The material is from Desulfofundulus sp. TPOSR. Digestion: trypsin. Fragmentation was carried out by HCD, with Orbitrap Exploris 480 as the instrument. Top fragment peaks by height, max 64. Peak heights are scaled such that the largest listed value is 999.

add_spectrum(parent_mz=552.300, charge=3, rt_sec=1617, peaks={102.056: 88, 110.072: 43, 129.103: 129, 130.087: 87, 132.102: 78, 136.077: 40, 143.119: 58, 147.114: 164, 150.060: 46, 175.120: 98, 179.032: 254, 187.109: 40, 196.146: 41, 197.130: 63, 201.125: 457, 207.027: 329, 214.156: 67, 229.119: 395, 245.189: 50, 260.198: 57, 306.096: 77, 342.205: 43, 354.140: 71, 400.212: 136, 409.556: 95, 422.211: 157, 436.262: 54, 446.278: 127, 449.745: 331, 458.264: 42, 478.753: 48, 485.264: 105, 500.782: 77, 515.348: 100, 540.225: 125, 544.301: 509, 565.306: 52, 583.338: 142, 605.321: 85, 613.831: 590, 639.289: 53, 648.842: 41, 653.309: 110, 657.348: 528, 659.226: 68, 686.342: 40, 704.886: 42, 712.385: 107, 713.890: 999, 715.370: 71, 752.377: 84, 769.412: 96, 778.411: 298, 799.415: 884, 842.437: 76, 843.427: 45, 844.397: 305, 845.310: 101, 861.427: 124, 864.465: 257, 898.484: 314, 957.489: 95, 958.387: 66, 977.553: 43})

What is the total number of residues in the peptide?
14 amino acid residues.

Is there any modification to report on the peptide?
No, none.

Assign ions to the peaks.
175.120  y1
515.348  y4
436.262  y7(2+)
500.782  y8(2+)
565.306  y9(2+)
613.831  y10(2+)
657.348  y11(2+)
713.890  y12(2+)
778.411  y13(2+)
229.119  b2
342.205  b3
605.321  y10-17(2+)
704.886  y12-18(2+)
769.412  y13-18(2+)
201.125  a2
102.056  E immonium

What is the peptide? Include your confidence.
VELSPEEIQDRLAR
Match confidence: 99%

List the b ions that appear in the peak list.
b2 and b3.